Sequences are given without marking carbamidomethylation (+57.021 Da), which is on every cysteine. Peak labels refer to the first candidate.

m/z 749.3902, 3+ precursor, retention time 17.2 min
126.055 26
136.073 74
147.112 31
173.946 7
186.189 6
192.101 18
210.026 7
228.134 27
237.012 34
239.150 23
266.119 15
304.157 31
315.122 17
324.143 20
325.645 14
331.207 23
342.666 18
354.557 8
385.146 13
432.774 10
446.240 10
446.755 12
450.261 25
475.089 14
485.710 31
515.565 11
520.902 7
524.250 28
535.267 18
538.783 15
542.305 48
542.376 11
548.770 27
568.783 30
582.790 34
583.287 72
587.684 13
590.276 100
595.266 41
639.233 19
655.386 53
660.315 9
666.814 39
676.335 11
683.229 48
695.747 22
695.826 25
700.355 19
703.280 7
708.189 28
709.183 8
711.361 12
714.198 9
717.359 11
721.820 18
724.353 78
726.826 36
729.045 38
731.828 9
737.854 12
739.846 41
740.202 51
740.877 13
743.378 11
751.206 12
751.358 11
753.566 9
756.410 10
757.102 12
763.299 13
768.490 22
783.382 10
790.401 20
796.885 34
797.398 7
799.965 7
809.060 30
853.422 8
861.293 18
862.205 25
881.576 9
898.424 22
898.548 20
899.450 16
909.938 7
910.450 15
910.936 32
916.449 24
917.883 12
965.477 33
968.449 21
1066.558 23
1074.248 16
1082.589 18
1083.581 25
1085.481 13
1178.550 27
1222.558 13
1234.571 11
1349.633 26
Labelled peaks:
331.207  y3
542.305  y5
655.386  y6
1082.589  y10
582.790  b10²⁺
1349.633  b12
739.846  b13²⁺
909.938  b16²⁺
783.382  b7-H2O
524.250  b9-H2O²⁺
666.814  b12-NH3²⁺
743.378  precursor-H2O³⁺
136.073  immonium Y
ID: TGDNRKETYVGQELINPGVR 0.90
Modified residues: none; Formula: C95H156N30O33; Error: +1.6 ppm; Matched intensity: 18%; Cleavages seen: 7 of 19; Protein: Actin-like protein 7A (ACTL7A, F6R304); Location: 122-141; Protein's organism: Equus caballus; Order taken from the database: T1-V10, G11-Q12, G18-R20

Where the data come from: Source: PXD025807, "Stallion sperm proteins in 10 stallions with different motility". Taxonomy: Equus caballus. The sample: material: spermatozoa; method: reversed-phase UHPLC, positive ESI, Q-TOF, auto MS/MS, label-free. The digestion used trypsin. Fragmentation used: CID.